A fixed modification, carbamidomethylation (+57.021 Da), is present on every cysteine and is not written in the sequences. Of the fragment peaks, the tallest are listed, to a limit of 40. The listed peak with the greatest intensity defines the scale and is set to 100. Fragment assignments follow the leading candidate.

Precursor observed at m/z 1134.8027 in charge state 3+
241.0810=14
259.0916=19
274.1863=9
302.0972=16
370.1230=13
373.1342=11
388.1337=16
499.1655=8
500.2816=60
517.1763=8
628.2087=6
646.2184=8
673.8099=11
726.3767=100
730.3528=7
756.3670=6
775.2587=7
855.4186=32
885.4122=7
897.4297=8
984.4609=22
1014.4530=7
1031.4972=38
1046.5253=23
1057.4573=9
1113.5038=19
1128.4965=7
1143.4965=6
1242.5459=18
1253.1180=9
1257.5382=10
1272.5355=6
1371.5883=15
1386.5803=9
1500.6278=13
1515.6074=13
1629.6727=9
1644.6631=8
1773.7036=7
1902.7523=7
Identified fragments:
274.19: y2
500.28: y4
726.38: y6
855.42: y7
984.46: y8
1113.50: y9
1242.55: y10
1371.59: y11
1500.63: y12
1629.67: y13
302.10: b3
373.13: b4
897.43: b9
1057.46: b10
1128.50: b11
1257.54: b12
1386.58: b13
1644.66: b15
1773.70: b16
1902.75: b17
241.08: internal EE-H2O
259.09: internal EE
370.12: internal EEE-H2O
388.13: internal EEE
517.18: internal EEEE
What it could be:
  DGEAPLDKACAEEEEEEEEEEEEPEPERV, 0.99
Modifications: only the fixed ones
Formula: C137H208N34O65S
Precursor mass error: +3.7 ppm
Explained intensity: 74%
Backbone bonds with an ion: 18 of 28
Source protein: Methyl-CpG-binding domain protein 3 (Mbd3, Q9Z2D8)
Organism: Mus musculus
Neutral mass: 3401.386 Da
Order not shown by the fragments: D1-E3, P5-A9, P24-E25, P26-E27, R28-V29

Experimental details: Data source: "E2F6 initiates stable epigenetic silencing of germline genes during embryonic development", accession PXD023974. Taxon: Mus musculus. Conditions of this sample: strain: E14TG2a embryonic stem cells; material: nuclear extract; genotype: 3xHA-E2F6 expressing; treatment: anti-HA immunoprecipitation. Measured on Q Exactive Plus.